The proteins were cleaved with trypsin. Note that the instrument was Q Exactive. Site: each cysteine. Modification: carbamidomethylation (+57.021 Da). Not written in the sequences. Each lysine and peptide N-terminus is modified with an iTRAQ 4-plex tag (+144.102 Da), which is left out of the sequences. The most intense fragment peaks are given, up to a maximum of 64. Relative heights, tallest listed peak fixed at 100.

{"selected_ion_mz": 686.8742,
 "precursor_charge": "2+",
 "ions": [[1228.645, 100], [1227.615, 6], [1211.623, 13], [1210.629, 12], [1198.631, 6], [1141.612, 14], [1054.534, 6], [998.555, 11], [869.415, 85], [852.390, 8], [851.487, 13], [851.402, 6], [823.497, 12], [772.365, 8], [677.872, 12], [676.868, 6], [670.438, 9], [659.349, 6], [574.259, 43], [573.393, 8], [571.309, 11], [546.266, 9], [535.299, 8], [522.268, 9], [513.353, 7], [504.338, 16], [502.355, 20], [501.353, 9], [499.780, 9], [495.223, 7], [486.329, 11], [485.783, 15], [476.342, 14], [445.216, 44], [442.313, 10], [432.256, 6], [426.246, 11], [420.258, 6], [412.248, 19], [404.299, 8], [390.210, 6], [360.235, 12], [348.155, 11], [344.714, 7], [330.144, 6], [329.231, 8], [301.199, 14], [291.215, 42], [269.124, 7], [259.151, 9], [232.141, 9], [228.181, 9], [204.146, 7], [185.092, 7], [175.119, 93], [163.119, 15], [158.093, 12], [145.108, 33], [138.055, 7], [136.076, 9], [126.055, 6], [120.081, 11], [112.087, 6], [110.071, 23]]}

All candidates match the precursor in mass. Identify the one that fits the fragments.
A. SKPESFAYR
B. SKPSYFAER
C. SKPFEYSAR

(B)
In terms of matched b and y ions, the counts are 8 for A, 15 for B and 8 for C.

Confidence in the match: very high
Identified fragments: 112.087 -> imm(R-NH3); 120.081 -> imm(F); 136.076 -> imm(Y); 145.108 -> cleaved tag; 158.093 -> y(1)-NH3+; 175.119 -> y(1)+; 185.092 -> internal PS; 204.146 -> a(1)+; 232.141 -> b(1)+; 330.144 -> internal PSY-H2O; 344.714 -> b(4)++; 348.155 -> internal PSY; 426.246 -> b(5)++; 476.342 -> a(2)+; 486.329 -> b(2)-H2O+; 495.223 -> internal PSYF; 499.780 -> b(6)++; 504.338 -> b(2)+; 522.268 -> y(4)+; 535.299 -> b(7)++; 571.309 -> y(8)++; 573.393 -> a(3)+; 677.872 -> p-H2O++; 772.365 -> y(6)+; 851.402 -> y(7)-H2O+; 851.487 -> b(5)+; 852.390 -> y(7)-NH3+; 869.415 -> y(7)+; 998.555 -> b(6)+; 1141.612 -> y(8)+; 1198.631 -> b(8)+